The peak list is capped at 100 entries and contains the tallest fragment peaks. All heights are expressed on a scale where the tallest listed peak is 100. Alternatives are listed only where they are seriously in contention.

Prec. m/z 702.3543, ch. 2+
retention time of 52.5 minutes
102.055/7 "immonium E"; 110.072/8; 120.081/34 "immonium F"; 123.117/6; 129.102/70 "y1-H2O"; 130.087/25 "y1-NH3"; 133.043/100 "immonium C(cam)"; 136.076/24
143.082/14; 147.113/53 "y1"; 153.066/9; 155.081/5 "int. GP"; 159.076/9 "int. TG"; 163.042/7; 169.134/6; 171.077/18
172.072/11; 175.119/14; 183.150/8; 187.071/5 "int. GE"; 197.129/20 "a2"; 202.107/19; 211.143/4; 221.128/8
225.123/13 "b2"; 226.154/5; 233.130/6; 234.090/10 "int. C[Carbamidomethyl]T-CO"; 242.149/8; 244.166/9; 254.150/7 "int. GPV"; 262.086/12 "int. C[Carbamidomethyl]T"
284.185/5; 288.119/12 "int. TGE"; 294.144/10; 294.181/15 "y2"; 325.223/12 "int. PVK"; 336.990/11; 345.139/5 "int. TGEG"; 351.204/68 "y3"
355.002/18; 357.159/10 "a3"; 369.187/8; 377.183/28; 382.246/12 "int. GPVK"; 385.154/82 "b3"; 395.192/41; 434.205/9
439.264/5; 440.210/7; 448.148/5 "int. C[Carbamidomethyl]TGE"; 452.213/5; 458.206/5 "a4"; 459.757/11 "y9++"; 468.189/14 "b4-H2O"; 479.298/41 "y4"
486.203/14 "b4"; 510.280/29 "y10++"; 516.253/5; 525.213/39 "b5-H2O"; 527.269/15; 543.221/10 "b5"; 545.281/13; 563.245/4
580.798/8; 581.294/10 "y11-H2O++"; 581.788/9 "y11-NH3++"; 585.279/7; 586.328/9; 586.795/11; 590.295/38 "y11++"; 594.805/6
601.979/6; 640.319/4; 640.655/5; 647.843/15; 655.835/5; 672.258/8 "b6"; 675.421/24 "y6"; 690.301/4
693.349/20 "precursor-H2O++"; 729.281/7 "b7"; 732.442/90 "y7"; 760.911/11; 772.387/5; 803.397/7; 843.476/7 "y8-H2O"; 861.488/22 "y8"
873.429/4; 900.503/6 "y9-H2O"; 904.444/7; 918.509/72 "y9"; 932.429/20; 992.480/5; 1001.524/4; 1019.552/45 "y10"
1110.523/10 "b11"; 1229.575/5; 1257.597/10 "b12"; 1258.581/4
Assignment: [Gln->pyro-Glu]-QLC[Carbamidomethyl]TGEGPVKGFK 0.99
Chemical formula: C62H98N16O19S
Theoretical neutral mass: 1402.6915 Da
Matched intensity: 68%
Bond coverage: 10 of 12
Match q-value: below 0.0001
From protein: Peptidyl-prolyl cis-trans isomerase (Esi_0107_0076, D7FHE4)
Protein positions: 53-65
Protein's organism: Ectocarpus siliculosus
Precursor neutral mass: 1402.694 Da
Residues whose order the peaks leave open: Q1-L2, P8-V9

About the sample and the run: Material from Ectocarpus siliculosus was analysed. Conditions of this sample: strain: Ec32; material: histones from isolated nuclei; extract: acid-extracted histones, SDS-PAGE gel band, protease digest. Peptides were produced with trypsin as the protease. Fragmentation: HCD; instrument: Q Exactive HF-X.